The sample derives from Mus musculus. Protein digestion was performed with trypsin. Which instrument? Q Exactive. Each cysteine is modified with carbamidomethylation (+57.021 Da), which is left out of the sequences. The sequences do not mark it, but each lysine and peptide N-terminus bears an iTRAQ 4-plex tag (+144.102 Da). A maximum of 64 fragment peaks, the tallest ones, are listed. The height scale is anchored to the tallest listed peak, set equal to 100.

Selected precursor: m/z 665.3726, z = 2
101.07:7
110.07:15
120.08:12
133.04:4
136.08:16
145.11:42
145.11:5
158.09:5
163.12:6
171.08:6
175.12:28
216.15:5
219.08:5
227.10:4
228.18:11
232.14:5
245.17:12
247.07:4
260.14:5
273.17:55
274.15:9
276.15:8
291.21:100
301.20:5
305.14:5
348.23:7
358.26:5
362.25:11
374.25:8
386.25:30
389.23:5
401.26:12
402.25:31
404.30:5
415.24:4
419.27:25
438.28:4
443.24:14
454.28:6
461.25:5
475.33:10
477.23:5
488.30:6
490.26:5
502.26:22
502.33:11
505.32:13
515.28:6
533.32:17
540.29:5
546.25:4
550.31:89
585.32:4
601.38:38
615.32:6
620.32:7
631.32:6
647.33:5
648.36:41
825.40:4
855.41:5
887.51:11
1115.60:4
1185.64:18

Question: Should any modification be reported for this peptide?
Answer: No, none.

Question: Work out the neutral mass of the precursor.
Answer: 1328.731 Da, found by subtracting 1.00728 from the m/z and multiplying the difference by 2.

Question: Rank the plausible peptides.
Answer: PSNPWELAK
Posterior probability: 0.99
Other candidates: n/a

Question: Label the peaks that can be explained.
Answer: 145.11 (whole tag), 291.21 (y1), 301.20 (a2), 362.25 (y2), 415.24 (a3), 443.24 (b3), 475.33 (y3), 540.29 (b4), 855.41 (b6), 887.51 (y6)

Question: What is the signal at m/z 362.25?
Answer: It is y2 at m/z 362.25: the last 2 residues (AK), charge 1+.

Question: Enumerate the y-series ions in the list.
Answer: y1, y2, y3 and y6.